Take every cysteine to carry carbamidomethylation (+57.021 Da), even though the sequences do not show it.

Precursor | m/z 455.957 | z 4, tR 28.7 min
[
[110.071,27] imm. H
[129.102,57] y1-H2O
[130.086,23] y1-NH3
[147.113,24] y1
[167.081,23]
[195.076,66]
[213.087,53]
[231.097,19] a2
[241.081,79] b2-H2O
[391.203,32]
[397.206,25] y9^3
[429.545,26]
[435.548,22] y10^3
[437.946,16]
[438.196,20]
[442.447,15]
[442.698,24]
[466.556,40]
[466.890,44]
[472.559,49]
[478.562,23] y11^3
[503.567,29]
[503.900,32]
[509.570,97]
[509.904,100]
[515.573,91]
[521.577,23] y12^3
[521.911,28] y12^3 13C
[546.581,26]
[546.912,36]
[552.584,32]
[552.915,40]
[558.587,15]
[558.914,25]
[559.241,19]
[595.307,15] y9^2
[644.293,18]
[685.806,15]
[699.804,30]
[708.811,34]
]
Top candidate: EEEEDHEKERPEHK (0.90)
Modifications: none | Calculated mass: 1819.7973 Da | Matched intensity: 26% | Cleavages seen: 5 of 13 | Precursor neutral mass: 1819.799 Da | Order taken from the database: H6-H13

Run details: The sample derives from Homo sapiens. Spectra were acquired by HCD fragmentation.